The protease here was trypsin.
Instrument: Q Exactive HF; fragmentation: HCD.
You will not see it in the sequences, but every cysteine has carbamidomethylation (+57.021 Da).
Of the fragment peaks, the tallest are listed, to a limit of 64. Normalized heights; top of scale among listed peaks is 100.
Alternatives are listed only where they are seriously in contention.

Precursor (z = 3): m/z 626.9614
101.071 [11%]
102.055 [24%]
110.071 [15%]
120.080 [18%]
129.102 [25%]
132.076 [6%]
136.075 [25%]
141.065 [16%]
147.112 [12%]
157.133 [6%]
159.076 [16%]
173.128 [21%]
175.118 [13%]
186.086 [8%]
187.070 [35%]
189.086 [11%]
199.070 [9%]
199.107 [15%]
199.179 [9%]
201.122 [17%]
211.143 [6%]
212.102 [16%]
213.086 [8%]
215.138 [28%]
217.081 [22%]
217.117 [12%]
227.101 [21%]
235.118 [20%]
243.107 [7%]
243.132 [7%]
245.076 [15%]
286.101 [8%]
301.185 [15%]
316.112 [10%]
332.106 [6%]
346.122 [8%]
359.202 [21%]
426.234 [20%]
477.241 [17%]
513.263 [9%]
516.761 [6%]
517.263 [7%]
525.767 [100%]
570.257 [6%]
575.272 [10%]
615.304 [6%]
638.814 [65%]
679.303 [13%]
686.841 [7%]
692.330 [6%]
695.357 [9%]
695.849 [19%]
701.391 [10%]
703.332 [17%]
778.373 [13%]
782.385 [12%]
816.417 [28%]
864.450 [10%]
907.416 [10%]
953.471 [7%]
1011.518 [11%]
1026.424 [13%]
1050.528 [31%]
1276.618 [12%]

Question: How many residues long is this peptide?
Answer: Its length is 17 residues.

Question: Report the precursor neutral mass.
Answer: First m/z − 1.00728, then × 3: 1877.862 Da.

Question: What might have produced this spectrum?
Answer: ADESSLPEPHLQTDSPR
Estimated confidence: 0.99

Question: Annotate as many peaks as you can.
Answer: 101.071 = Imm-Q | 102.055 = Imm-E | 110.071 = Imm-H | 159.076 = a2 | 173.128 = int SL-CO | 175.118 = y1 | 187.070 = b2 | 189.086 = int ES-CO | 199.070 = int ES-H2O | 199.107 = int PE-CO | 201.122 = int SL | 211.143 = int LP | 217.081 = int ES | 227.101 = int PE | 235.118 = int PH | 245.076 = int DE | 316.112 = b3 | 332.106 = int DES | 359.202 = y3 | 477.241 = y8²⁺ | 516.761 = y9-H2O²⁺ | 517.263 = y9-H2O²⁺+i | 525.767 = y9²⁺ | 575.272 = y5 | 638.814 = y11²⁺ | 686.841 = y12-NH3²⁺ | 692.330 = int PHLQTD | 695.357 = y12²⁺ | 703.332 = y6 | 782.385 = y14²⁺ | 816.417 = y7 | 953.471 = y8 | 1050.528 = y9 | 1276.618 = y11

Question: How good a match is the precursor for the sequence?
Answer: The theoretical m/z is 626.9658, which gives an error of -7.0 ppm.

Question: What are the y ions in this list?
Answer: y1, y3, y5, y6, y7, y8, y9, y11, y12 and y14.

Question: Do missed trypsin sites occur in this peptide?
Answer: Zero.

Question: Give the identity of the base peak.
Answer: Ion y9²⁺ is the peak at m/z 525.767: the last 9 residues (PHLQTDSPR), charge 2+.